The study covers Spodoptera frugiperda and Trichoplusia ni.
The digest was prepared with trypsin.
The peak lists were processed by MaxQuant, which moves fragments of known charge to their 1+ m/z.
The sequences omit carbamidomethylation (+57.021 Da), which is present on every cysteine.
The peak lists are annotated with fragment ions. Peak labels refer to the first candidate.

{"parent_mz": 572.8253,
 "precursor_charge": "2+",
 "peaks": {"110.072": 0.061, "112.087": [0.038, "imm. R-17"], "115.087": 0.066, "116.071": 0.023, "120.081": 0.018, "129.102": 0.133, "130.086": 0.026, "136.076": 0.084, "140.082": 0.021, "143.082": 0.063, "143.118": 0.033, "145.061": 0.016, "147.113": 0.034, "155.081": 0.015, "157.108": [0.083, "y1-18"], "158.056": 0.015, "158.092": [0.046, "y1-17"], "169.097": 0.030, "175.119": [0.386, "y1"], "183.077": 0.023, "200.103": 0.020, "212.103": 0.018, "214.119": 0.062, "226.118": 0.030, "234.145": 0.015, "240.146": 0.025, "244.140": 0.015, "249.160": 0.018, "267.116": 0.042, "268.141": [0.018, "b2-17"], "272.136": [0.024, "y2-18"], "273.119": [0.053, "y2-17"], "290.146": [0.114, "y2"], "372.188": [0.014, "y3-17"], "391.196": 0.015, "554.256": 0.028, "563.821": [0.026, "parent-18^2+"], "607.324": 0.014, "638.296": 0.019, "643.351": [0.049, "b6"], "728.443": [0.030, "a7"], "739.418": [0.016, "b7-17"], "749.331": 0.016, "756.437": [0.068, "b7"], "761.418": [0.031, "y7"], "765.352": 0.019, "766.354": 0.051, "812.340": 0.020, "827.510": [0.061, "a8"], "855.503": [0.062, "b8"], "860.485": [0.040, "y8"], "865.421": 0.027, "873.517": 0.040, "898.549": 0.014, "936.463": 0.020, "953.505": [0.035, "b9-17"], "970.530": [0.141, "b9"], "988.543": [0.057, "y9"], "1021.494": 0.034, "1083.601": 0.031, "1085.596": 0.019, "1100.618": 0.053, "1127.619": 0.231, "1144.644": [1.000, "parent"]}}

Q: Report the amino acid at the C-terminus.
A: Arginine (R).

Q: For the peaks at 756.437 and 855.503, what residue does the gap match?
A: That is a gap of 99.066, so it matches valine (V) (residue mass 99.068).

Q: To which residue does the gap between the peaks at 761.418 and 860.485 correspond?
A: Gap 99.067: valine (V), residue mass 99.068.

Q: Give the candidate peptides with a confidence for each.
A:
1. RQVGTTLVN[Deamidated]R, 99%

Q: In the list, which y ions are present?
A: y1, y2, y7, y8 and y9.